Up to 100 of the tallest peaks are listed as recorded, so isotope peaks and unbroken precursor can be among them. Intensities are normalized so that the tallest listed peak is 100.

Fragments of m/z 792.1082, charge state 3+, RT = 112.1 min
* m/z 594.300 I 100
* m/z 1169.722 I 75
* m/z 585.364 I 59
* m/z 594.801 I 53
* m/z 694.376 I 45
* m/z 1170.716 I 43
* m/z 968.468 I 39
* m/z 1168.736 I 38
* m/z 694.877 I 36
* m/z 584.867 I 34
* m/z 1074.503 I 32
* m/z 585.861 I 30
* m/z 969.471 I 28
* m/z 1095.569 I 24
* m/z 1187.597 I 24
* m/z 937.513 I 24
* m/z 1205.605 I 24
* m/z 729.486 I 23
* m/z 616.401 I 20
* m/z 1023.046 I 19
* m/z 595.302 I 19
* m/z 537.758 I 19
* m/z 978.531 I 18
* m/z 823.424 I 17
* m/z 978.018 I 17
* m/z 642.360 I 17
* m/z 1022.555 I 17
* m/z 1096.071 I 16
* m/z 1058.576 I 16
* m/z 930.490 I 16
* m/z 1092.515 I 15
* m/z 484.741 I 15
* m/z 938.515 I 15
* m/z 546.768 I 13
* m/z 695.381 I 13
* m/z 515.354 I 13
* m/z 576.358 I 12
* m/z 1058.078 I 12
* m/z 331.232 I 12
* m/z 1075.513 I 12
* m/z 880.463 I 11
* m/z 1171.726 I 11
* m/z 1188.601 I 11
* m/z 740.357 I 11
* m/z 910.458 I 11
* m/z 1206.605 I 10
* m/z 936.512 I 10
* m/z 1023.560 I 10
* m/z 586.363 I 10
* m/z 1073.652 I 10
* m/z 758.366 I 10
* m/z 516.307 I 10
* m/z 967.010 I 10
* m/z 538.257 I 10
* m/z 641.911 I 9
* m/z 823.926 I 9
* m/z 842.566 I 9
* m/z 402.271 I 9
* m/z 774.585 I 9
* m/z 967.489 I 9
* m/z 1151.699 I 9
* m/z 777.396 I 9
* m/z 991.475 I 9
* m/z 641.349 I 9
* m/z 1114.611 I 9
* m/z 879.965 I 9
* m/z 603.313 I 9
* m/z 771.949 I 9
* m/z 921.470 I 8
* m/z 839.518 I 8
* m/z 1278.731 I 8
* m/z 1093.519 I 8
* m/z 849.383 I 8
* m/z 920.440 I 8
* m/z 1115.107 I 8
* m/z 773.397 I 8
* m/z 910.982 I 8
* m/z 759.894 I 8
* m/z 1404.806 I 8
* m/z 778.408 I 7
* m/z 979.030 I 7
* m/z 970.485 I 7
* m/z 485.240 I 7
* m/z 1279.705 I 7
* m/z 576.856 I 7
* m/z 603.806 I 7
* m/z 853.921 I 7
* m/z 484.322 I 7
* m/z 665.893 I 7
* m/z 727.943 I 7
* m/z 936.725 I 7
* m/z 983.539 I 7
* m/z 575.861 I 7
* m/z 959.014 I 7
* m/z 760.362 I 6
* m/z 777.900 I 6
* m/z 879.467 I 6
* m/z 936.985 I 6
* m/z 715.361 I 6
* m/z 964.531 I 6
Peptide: ISVEFSGEAATLPTQ[Deamidated]IITIAALK, high
Modifications: deamidation on Q15; Monoisotopic mass: 2373.3043 Da; Precursor mass error: -0.6 ppm; Intensity explained: 33%; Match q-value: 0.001; Measured neutral mass: 2373.303 Da; Order not shown by the fragments: I1-E8, P13-Q15, A21-K23
Fragment assignments: y11 = 1169.72, y11(2+) = 585.36, y11+i = 1170.72, b11-H2O = 1074.50, y11(2+)+i = 585.86, b12-H2O = 1187.60, b12 = 1205.61, y7 = 729.49, y6 = 616.40, b11 = 1092.52, y5 = 515.35, y11-H2O(2+) = 576.36, y3 = 331.23, b11-H2O+i = 1075.51, y11+2i = 1171.73, b12-H2O+i = 1188.60, b12+i = 1206.61, y11(2+)+2i = 586.36, y12(2+) = 641.91, y8 = 842.57, y4 = 402.27, y11-H2O = 1151.70, b10 = 991.48, b11+i = 1093.52, b8 = 849.38, b9 = 920.44, y11-H2O(2+)+i = 576.86, y14(2+) = 727.94, y19-H2O(2+) = 964.53

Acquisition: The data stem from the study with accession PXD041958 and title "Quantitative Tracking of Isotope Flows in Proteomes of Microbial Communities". Conditions of this sample: organism: acid mine drainage microbial community; material: biofilm; time: time point 0; setting: laboratory bioreactor, 40 °C, aerobic. Protease used: trypsin. Fragment spectra were generated by CID and measured on LTQ Orbitrap Velos.